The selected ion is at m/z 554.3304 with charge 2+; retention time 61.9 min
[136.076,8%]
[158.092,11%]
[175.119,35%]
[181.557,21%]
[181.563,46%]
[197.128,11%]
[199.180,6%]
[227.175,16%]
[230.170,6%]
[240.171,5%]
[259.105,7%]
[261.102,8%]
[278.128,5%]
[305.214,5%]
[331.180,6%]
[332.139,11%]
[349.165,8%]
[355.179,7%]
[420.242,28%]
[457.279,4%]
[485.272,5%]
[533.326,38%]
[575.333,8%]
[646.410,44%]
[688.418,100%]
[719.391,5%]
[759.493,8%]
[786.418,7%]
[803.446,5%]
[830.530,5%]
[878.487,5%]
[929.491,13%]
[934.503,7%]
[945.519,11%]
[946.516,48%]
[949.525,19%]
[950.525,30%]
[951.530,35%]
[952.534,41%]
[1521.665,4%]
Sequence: [+304.2071]-DILIACR (confident, 99%)
Theoretical neutral mass: 1106.6443 Da; From protein: Leucine-rich PPR motif-containing protein, mitochondrial (LRPPRC, P42704); Position in protein: 1038-1044; Observed mass: 1106.646 Da; Order not fixed by the main ion series: none
Annotated peaks:
- y1-NH3, 158.092
- y1, 175.119
- internal IL-CO, 199.180
- internal IL, 227.175
- y2-NH3, 261.102
- y2, 278.128
- cleaved tag, 305.214
- y3-NH3, 332.139
- y3, 349.165
- b1, 420.242
- b2, 533.326
- y5, 575.333
- b3, 646.410
- y6, 688.418
- b4, 759.493
- b5, 830.530

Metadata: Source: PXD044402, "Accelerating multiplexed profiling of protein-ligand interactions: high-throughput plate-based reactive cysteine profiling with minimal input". Source organism: Homo sapiens. Conditions of this sample: strain: HEK293T; material: cell lysate; extract: DBIA-labelled cysteine peptides, streptavidin enrichment. Protease for the digest: trypsin. Recorded with HCD fragmentation (instrument: Orbitrap Eclipse).